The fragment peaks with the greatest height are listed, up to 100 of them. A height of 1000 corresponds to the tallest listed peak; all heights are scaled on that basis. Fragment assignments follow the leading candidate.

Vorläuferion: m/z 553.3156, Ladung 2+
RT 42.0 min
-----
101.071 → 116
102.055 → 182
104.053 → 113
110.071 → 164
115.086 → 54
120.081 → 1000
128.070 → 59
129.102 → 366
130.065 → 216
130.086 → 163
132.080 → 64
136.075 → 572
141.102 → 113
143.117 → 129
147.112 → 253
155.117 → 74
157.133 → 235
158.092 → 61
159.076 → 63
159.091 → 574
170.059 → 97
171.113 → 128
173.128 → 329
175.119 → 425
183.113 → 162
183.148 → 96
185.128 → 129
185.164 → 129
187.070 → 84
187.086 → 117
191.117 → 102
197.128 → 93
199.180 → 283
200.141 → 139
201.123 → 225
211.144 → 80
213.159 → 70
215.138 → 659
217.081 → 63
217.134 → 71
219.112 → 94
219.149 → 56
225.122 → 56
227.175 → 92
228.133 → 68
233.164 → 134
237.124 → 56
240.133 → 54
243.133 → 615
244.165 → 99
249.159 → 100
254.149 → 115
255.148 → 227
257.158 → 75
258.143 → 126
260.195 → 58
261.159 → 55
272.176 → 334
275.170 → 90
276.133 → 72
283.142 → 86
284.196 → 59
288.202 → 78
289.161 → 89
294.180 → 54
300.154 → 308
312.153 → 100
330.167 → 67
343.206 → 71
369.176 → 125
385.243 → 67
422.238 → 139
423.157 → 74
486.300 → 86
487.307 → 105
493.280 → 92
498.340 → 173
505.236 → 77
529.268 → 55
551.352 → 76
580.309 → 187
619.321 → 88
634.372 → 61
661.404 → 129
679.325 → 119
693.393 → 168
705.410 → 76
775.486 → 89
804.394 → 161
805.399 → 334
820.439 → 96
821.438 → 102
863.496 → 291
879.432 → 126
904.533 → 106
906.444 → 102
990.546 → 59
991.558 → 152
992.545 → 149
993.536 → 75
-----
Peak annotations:
* 101.071 = immonium Q
* 102.055 = immonium E
* 120.081 = immonium F
* 129.102 = y1-H2O
* 130.086 = y1-NH3
* 147.112 = y1
* 215.138 = a2
* 225.122 = b2-H2O
* 243.133 = b2
* 257.158 = y2-H2O
* 258.143 = y2-NH3
* 275.170 = y2
* 284.196 = int GLI
* 300.154 = b3
* 385.243 = int LISA
* 422.238 = y3
* 493.280 = y4
* 580.309 = y5
* 693.393 = y6
* 863.496 = y8
* 992.545 = y9
Best candidate: IEGLISAFQK
Probability: 99%
PTMs: none | Molecular formula: C51H84N12O15 | Monoisotopic mass: 1104.6179 Da | Measured neutral mass: 1104.617 Da

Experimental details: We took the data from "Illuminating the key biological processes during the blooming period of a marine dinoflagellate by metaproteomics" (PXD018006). The sample was taken from Prorocentrum donghaiense. Experimental condition: material: cells (field phytoplankton); setting: coastal sea, dinoflagellate bloom area; extract: tryptic peptides, high-pH reversed-phase fraction. The digest was prepared with trypsin. Instrument used: Q Exactive HF. Fragmentation used: HCD.